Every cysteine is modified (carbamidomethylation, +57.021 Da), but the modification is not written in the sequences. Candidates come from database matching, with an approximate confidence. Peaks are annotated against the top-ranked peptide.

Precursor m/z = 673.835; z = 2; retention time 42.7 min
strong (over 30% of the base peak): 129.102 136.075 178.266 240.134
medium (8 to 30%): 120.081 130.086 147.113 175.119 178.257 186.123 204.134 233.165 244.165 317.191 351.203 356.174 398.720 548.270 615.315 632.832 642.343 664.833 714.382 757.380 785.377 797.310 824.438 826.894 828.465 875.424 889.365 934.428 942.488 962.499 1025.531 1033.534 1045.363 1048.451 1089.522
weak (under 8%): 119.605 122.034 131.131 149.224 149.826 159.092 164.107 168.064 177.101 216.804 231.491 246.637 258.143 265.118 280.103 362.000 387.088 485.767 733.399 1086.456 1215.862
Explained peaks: 147.11 is y1 | 204.13 is y2 | 351.20 is y3 | 615.32 is y5 | 714.38 is y6 | 942.49 is y8 | 1089.52 is y9 | 258.14 is b2 | 129.10 is y1-H2O | 130.09 is y1-NH3 | 186.12 is y2-H2O | 1025.53 is y9-CH4SO | 240.13 is b2-H2O | 664.83 is parent-H2O++ | 120.08 is imm(F) | 136.08 is imm(Y)
Proposed peptide: EKM(ox)DLVTYFGK
Conf.: 99%
Modifications: oxidation on M3 | Share of listed intensity explained: 40% | Cleavages seen: 7 of 10 | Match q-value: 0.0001 | Measured neutral mass: 1345.655 Da

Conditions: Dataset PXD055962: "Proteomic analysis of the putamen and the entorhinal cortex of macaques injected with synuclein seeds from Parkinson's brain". Recorded for this sample: organism: Papio (baboon). Digested with trypsin. The instrument was Orbitrap Fusion Lumos, and the fragmentation method was HCD.